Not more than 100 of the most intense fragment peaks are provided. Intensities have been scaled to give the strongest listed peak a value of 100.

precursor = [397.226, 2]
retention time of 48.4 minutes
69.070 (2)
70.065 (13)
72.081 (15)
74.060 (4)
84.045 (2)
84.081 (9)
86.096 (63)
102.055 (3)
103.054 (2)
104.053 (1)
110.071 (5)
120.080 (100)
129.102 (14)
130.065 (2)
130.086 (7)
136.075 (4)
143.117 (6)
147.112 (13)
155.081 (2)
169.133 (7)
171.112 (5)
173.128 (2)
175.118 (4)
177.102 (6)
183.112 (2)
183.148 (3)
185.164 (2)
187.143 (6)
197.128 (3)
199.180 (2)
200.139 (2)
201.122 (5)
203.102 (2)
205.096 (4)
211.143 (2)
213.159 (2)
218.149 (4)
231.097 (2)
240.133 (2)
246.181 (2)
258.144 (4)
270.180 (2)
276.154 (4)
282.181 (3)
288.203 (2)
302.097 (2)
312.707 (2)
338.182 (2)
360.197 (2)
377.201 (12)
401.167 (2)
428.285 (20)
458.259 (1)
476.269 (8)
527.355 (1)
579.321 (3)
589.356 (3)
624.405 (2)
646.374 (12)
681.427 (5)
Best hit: FGIVTEK
Probability: 0.99
PTMs: none
Theoretical neutral mass: 792.4382 Da
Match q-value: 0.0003
Ions assigned: {"V immonium": 72.081, "T immonium": 74.060, "E-H2O immonium": 84.045, "K-NH3 immonium": 84.081, "L/I immonium": 86.096, "E immonium": 102.055, "F immonium": 120.080, "y1-H2O": 129.102, "y1-NH3": 130.086, "int. GI-CO": 143.117, "y1": 147.112, "int. GI": 171.112, "int. VT-CO": 173.128, "a2": 177.102, "int. VT-H2O": 183.112, "int. IV-CO": 185.164, "int. VT": 201.122, "int. TE-CO": 203.102, "b2": 205.096, "int. IV": 213.159, "int. TE": 231.097, "y2-H2O": 258.144, "int. GIV": 270.180, "y2": 276.154, "y3": 377.201, "y4-H2O": 458.259, "y4": 476.269, "y5": 589.356, "y6": 646.374}

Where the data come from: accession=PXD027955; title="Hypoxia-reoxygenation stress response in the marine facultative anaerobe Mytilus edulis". The origin of the sample is Mytilus edulis. Experimental condition: material: digestive gland mitochondria; extract: phosphoprotein enrichment; treatment: hypoxia-reoxygenation (10 min anoxia, 15 min reoxygenation). Digestion enzyme: trypsin. Spectrometer: Q Exactive.